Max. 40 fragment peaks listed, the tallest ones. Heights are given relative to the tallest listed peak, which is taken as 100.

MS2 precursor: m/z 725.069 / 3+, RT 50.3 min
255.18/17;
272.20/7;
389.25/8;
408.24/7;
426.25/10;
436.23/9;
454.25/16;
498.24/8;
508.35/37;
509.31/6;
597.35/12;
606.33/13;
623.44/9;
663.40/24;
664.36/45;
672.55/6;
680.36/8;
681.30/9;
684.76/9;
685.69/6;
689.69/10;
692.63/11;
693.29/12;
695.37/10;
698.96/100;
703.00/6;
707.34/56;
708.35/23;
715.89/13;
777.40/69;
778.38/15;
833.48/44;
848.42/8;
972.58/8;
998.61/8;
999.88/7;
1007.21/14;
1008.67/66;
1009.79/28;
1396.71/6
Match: [TMTpro]-EK[TMTpro]ESENAPGDGK[TMTpro] (99%)
PTMs: a TMTpro tag on the N-terminus, a TMTpro tag on K2 and a TMTpro tag on K12 | Explained intensity: 46% | Cleavages seen: 6 of 11 | Observed mass: 2172.185 Da | Order taken from the database: E1-E3, S4-N6, G11-K12
Labelled peaks: y5(2+) (389.25), b3(2+) (498.24), y2 (508.35), y2 M+1 (509.31), b5(2+) or y3-NH3 (606.33), y3 (623.44), b6(2+) or y4-NH3 (663.40), y4 (680.36), b7(2+) (698.96), y5 (777.40), y5 M+1 (778.38), b10(2+) (833.48), y6 (848.42), b7 (1396.71)

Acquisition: The sample originates from Homo sapiens. Experimental condition: strain: HEK293; material: streptavidin pulldown of cell lysate; extract: biotinylated proteins (BASU proximity labelling, streptavidin enrichment); mixed conditions: ZIKV sfRNA-BoxB or control RNA motif, Zika virus or mock infection. The proteins had been digested by trypsin. The peptide ions were fragmented by CID; the mass spectrometer was Q Exactive HF. Fragments were measured at unit resolution, so match them within 0.5 m/z.